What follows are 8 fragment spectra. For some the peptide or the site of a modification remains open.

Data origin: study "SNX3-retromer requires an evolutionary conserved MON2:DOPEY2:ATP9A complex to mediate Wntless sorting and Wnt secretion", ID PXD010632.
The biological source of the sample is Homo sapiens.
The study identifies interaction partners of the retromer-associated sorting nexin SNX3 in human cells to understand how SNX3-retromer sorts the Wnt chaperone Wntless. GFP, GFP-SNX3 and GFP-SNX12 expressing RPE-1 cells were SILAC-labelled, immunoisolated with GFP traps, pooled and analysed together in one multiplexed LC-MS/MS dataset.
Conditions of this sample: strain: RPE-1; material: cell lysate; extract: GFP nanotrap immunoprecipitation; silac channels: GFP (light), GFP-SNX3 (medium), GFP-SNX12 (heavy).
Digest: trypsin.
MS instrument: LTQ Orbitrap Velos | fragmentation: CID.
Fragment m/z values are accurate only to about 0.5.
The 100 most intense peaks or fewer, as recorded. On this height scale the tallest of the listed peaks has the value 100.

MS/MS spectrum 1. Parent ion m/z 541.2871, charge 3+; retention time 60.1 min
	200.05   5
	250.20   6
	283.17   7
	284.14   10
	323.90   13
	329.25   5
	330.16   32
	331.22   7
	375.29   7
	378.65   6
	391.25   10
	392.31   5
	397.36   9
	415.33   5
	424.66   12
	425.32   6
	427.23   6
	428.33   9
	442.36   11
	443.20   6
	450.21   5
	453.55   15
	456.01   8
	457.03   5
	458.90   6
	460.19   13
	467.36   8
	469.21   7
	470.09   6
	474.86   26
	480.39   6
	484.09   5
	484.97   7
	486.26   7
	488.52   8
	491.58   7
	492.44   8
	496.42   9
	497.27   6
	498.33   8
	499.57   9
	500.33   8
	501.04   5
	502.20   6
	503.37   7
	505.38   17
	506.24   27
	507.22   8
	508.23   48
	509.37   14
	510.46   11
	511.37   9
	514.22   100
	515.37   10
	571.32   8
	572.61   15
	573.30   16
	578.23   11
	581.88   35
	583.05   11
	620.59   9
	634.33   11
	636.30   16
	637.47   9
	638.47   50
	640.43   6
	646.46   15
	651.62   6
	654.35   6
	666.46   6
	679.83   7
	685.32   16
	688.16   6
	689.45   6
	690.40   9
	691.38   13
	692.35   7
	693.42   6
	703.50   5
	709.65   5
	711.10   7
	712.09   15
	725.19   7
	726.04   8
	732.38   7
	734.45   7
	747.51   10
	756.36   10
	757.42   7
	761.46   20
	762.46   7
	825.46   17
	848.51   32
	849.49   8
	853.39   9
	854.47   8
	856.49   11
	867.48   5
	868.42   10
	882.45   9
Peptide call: QAM(ox)LENASDIK(+8)LEK(+8) [99%]
What each peak is: 200.05 (b2), 284.14 (y2), 323.90 (y5++), 330.16 (b3-NH3), 397.36 (y3), 424.66 (y7++), 460.19 (b4 or y8++), 581.88 (y10++), 638.47 (y11++), 646.46 (y5), 685.32 (b6-H2O), 712.09 (y12++), 747.51 (y13++), 761.46 (y6), 762.46 (y6 M+1), 848.51 (y7), 849.49 (y7 M+1)

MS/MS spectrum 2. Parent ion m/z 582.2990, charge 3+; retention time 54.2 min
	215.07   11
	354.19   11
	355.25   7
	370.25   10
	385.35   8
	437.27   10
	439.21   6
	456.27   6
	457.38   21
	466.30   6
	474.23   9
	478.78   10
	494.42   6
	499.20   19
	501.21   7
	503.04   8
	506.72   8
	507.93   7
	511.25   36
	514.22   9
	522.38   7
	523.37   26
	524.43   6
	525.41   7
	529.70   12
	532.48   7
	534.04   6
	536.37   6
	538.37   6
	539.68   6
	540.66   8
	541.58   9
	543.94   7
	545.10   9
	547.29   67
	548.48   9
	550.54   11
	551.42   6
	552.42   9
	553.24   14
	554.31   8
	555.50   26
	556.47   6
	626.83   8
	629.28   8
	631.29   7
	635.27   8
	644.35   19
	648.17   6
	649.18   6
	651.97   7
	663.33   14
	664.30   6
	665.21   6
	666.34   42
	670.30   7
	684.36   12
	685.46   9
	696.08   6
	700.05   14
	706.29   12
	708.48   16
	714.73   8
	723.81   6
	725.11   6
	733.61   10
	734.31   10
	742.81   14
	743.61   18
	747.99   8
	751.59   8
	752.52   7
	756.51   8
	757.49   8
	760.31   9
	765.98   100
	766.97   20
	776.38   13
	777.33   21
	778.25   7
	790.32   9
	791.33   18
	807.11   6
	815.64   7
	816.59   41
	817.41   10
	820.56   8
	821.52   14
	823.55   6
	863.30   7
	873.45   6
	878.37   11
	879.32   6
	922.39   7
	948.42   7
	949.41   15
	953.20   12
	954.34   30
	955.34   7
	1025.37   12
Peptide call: LTDQEIGDGK(+4)GLDM(ox)AR(+6) [99%]
What each peak is: 215.07 (b2), 511.25 (y14+++), 514.22 (y4), 523.37 (y10++), 644.35 (y12++), 666.34 (y6-H2O), 684.36 (y6), 708.48 (y13++), 765.98 (y14++), 816.59 (y7 or y15++), 873.45 (y8)

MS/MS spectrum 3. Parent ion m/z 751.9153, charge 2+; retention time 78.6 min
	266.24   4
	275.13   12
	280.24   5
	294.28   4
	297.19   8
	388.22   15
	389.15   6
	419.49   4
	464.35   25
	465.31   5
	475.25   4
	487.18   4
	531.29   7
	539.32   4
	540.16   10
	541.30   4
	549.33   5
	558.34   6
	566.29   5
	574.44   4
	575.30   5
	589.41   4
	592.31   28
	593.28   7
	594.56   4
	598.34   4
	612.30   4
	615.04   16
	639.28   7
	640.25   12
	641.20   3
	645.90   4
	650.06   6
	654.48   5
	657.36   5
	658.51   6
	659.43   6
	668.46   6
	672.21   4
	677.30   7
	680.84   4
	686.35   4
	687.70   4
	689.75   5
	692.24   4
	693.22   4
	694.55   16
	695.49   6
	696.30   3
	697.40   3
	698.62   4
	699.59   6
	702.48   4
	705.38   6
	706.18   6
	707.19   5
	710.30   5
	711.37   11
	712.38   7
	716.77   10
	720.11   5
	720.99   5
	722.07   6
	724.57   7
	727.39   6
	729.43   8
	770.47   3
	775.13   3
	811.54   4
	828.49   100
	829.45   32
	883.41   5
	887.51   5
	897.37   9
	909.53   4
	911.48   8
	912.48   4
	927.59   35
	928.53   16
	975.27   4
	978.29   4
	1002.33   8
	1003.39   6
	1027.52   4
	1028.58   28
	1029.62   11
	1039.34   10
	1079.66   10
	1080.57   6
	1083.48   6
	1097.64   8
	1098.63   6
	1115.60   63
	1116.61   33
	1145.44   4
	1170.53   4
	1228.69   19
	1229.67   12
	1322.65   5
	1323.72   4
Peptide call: NC(cam)ISTVVHQGLIR(+6) [99%]
What each peak is: 275.13 (b2), 294.28 (y2), 388.22 (b3), 389.15 (b3 M+1), 464.35 (y4), 465.31 (y4 M+1), 475.25 (b4), 575.30 (y5-NH3), 592.31 (y5), 593.28 (y5 M+1), 615.04 (y11++), 657.36 (b6-H2O), 711.37 (y6-H2O), 729.43 (y6), 828.49 (y7), 829.45 (y7 M+1), 883.41 (a8), 911.48 (b8), 912.48 (b8 M+1), 927.59 (y8), 928.53 (y8 M+1), 1028.58 (y9), 1029.62 (y9 M+1), 1039.34 (b9), 1097.64 (y10-H2O), 1115.60 (y10), 1116.61 (y10 M+1), 1228.69 (y11), 1229.67 (y11 M+1), 1322.65 (b12), 1323.72 (b12 M+1)

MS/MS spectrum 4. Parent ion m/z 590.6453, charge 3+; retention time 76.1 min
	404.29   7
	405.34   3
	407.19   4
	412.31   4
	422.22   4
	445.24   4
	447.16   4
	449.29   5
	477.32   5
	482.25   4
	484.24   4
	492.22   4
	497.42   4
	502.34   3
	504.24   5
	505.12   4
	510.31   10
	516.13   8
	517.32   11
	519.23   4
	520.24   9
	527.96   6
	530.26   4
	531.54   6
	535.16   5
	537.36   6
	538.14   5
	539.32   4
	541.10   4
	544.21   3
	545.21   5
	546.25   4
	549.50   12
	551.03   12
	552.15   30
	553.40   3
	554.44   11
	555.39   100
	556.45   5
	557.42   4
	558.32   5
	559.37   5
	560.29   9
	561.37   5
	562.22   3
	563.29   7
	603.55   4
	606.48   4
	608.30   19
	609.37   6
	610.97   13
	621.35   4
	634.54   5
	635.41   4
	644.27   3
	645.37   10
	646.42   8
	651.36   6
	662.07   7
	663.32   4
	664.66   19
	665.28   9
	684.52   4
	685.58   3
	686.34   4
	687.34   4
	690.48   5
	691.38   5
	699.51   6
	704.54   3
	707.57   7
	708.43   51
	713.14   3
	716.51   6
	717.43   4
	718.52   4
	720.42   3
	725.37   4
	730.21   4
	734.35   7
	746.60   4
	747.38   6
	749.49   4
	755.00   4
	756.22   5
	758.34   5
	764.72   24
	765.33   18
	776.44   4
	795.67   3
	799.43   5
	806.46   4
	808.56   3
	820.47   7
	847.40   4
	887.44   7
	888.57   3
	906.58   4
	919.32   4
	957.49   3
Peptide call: QILSLNYDDSTAAGR(+10)K(+8) [99%]
What each peak is: 449.29 (y4), 510.31 (y14+++), 520.24 (y5), 555.39 (b5), 556.45 (b5 M+1), 608.30 (y11++), 621.35 (y6), 664.66 (y12++), 708.43 (y7), 764.72 (y14++)

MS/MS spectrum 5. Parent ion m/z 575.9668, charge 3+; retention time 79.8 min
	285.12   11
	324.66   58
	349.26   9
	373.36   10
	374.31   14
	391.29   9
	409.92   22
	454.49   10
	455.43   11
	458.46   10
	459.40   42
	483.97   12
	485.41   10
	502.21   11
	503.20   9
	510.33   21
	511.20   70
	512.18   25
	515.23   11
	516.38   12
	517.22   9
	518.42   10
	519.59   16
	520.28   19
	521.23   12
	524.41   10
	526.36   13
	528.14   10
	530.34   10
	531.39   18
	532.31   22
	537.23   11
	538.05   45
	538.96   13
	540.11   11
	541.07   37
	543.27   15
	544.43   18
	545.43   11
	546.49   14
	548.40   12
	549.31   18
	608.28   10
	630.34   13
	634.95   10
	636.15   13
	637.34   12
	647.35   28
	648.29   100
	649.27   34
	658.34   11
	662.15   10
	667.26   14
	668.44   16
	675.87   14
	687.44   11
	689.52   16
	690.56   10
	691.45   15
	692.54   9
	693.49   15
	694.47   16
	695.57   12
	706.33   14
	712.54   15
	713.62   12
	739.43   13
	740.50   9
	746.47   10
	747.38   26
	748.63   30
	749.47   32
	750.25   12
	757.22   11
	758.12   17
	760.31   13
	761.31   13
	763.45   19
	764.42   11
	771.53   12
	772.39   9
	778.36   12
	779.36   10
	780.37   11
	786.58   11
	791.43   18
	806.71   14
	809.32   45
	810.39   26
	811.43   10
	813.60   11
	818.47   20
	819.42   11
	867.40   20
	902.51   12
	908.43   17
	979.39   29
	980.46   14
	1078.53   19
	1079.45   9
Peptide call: EAVR(+10)LDDVAVHYYR(+10) [99%]
What each peak is: 324.66 (y4++), 459.40 (y7++), 511.20 (y3), 512.18 (y3 M+1), 608.28 (b11++), 648.29 (y4), 649.27 (y4 M+1), 747.38 (y5), 763.45 (y12++), 771.53 (b13++), 809.32 (b7), 810.39 (b7 M+1), 818.47 (y6), 819.42 (y6 M+1), 908.43 (b8), 979.39 (b9), 980.46 (b9 M+1), 1078.53 (b10), 1079.45 (b10 M+1)

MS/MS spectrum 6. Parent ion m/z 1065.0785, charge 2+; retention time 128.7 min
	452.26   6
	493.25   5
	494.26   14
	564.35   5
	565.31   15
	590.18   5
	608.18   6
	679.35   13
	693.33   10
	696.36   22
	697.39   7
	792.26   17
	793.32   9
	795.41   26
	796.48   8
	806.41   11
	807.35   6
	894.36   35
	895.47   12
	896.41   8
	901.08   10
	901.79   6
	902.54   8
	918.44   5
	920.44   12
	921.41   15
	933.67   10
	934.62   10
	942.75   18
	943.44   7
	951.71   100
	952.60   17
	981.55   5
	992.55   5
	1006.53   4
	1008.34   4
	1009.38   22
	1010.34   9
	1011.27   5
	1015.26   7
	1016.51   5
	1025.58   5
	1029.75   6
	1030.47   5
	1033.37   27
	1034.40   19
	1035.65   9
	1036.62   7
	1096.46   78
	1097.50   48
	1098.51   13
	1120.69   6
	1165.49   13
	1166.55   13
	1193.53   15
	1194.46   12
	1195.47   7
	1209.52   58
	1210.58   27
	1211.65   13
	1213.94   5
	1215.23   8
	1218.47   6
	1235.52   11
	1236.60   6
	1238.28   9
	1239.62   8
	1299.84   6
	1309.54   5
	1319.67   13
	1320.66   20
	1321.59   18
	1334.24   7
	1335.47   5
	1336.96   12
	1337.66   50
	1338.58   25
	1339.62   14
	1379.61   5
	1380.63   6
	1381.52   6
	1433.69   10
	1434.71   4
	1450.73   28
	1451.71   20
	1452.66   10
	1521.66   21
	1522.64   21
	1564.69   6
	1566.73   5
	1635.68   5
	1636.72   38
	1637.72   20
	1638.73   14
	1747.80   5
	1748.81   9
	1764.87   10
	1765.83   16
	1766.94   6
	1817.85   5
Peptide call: VQHQDALQISDVVMASLLR(+6) [99%]
What each peak is: 494.26 (y4), 565.31 (y5), 590.18 (b5-H2O), 608.18 (b5), 696.36 (y6), 697.39 (y6 M+1), 792.26 (b7), 793.32 (b7 M+1), 795.41 (y7), 796.48 (y7 M+1), 894.36 (y8), 895.47 (y8 M+1), 920.44 (b8), 951.71 (y17++), 1009.38 (y9), 1010.34 (y9 M+1), 1016.51 (b9-NH3), 1033.37 (b9), 1034.40 (b9 M+1), 1096.46 (y10), 1097.50 (y10 M+1), 1209.52 (y11), 1210.58 (y11 M+1), 1218.47 (b11-NH3), 1235.52 (b11), 1236.60 (b11 M+1), 1337.66 (y12), 1338.58 (y12 M+1), 1433.69 (b13 or y13-NH3), 1450.73 (y13), 1451.71 (y13 M+1), 1521.66 (y14), 1522.64 (y14 M+1), 1564.69 (b14), 1635.68 (b15), 1636.72 (y15), 1637.72 (y15 M+1), 1747.80 (y16-NH3), 1764.87 (y16), 1817.85 (b17-H2O)

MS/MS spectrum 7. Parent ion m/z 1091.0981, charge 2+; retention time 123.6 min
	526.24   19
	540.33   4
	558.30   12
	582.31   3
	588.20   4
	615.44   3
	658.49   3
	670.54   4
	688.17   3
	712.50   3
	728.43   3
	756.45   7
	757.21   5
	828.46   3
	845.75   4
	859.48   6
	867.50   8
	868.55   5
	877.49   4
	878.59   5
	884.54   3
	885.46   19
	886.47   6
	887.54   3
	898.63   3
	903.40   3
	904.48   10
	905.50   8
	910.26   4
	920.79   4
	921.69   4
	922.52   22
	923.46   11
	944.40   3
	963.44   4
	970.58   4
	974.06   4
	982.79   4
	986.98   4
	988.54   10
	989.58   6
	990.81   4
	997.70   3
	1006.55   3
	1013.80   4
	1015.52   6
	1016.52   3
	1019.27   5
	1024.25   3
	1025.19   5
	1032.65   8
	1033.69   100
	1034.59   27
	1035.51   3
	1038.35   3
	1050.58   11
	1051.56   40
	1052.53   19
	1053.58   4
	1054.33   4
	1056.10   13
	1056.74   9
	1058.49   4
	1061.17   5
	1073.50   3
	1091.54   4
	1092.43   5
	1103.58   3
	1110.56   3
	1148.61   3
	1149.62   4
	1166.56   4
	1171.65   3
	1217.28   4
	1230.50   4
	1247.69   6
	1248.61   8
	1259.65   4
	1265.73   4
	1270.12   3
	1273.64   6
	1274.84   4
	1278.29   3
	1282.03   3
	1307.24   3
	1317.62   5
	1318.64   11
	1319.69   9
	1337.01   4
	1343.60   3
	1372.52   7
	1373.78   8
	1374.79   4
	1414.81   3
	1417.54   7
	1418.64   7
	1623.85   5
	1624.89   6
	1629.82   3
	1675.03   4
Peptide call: DLLFGSIVAVDEPTR(+10)PIYR(+10) [90%]
What each peak is: 540.33 (y4-H2O), 558.30 (y4), 615.44 (b6-H2O), 728.43 (b7-H2O), 904.48 (y7-H2O), 922.52 (y7), 923.46 (y7 M+1), 1015.52 (b10), 1016.52 (b10 M+1), 1033.69 (y18++), 1051.56 (y8), 1052.53 (y8 M+1), 1148.61 (y9-H2O), 1166.56 (y9), 1247.69 (y10-H2O), 1248.61 (y10-NH3), 1259.65 (b12), 1265.73 (y10), 1318.64 (y11-H2O), 1319.69 (y11-H2O M+1), 1623.85 (b15), 1624.89 (b15 M+1)

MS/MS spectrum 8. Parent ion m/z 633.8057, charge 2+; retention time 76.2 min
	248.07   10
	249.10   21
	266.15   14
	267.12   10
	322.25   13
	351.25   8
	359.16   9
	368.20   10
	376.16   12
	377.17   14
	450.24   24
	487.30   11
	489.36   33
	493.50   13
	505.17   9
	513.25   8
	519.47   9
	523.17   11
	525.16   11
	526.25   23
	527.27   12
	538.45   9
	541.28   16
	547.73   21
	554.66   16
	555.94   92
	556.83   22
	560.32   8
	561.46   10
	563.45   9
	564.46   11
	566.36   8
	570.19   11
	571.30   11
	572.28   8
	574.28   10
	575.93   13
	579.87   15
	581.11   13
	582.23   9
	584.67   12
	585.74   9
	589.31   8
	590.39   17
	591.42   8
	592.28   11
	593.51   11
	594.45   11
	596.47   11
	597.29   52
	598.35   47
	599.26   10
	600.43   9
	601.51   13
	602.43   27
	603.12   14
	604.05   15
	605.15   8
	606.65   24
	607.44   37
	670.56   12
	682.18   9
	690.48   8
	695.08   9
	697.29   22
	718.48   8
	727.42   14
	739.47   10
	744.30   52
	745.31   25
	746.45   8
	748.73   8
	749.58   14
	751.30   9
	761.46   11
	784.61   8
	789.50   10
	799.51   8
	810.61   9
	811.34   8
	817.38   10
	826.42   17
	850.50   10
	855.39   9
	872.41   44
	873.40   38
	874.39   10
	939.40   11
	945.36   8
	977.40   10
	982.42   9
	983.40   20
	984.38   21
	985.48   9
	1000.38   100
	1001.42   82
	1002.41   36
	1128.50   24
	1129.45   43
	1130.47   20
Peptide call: HQQQ(deam)FFQFR [75%]; alternatively HQQ(deam)QFFQFR [20%]
Too few site-determining ions to place the modification firmly.
What each peak is, assuming the first: 248.07 (b2-H2O), 249.10 (b2-NH3), 266.15 (b2), 322.25 (y2), 376.16 (b3-H2O), 377.17 (b3-NH3), 450.24 (y3), 505.17 (b4-H2O), 523.17 (b4), 597.29 (y4), 744.30 (y5), 745.31 (y5 M+1), 817.38 (b6), 873.40 (y6), 874.39 (y6 M+1), 945.36 (b7), 984.38 (y7-NH3), 985.48 (y7-NH3 M+1), 1001.42 (y7), 1002.41 (y7 M+1), 1129.45 (y8), 1130.47 (y8 M+1)